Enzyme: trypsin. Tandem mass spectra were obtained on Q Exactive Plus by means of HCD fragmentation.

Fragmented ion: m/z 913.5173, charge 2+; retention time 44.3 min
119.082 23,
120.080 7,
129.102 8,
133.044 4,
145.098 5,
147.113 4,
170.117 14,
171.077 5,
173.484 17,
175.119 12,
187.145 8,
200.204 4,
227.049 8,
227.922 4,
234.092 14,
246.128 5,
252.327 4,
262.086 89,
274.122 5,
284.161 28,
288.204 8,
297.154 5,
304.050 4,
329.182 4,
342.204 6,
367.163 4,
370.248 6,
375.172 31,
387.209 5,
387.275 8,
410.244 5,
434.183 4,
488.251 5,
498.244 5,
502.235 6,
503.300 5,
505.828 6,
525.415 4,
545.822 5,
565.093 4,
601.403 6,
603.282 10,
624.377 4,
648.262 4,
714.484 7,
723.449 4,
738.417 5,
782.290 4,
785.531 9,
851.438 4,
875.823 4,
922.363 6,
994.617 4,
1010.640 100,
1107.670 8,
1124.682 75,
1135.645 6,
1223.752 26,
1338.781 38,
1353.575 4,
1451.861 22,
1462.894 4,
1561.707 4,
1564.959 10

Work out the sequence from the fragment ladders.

For precursor m/z 913.5173 and charge 2+: neutral mass 1825.020 Da.

y-ion ladder, read starting at the C-terminus, from H2O plus a proton (19.018):
y1 175.119: +156.101 = R
y2 288.204: +113.085 = L/I
y3 387.275: +99.071 = V
y ion 601.403: +214.128 = a gap that may be L/I + T (this step gives no order)
y ion 714.484: +113.081 = L/I
y ion 785.531: +71.047 = A
y ion 1010.640: +225.109 = a gap that may be P + Q (this step gives no order)
y ion 1124.682: +114.042 = N
y ion 1223.752: +99.070 = V
y ion 1338.781: +115.029 = D
y ion 1451.861: +113.080 = L/I
y ion 1564.959: +113.098 = L/I
Step from the final y ion to the whole peptide (MH+): 261.07 = a gap that may be C(+57.02) + T, or M(+15.99) + N (this step gives no order)

For the b series, read from the N-terminus and start from a proton (1.007):
b2 262.086: +261.079 = a gap that may be C(+57.02) + T, or M(+15.99) + N (this step gives no order)
b3 375.172: +113.086 = L/I
b4 488.251: +113.079 = L/I
b5 603.282: +115.031 = D

Partial sequence: <gap 261.079>LLDVN<gap 225.109>AL<gap 214.128>VLR. Read L as L or I.

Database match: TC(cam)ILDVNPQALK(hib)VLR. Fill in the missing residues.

Gap 261.079 -> TC(cam) (261.078)
Gap 225.109 -> PQ (225.111)
Gap 214.128 -> K(hib) (214.132)
Its calculated mass is 1825.013 Da, and the precursor gives 1825.020.

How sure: high, 90%
Assigned peaks:
  1010.640 y8
  262.086 b2
  1124.682 y9
  1338.781 y11
  375.172 b3
  1223.752 y10
  1451.861 y12
  234.092 a2
  175.119 y1
  1564.959 y13
  603.282 b5
  785.531 y6
  1107.670 y9-NH3
  288.204 y2
  387.275 y3
  714.484 y5
  505.828 y8^2+
  342.204 int(ILD)
  370.248 y3-NH3
  601.403 y4
  502.235 int(C(cam)ILD)
  246.128 int(C(cam)I-CO)
  274.122 int(C(cam)I)
  387.209 int(C(cam)IL)
  488.251 b4
  410.244 int(PQAL)
  133.044 C(cam) immonium
  624.377 int(PQALK(hib))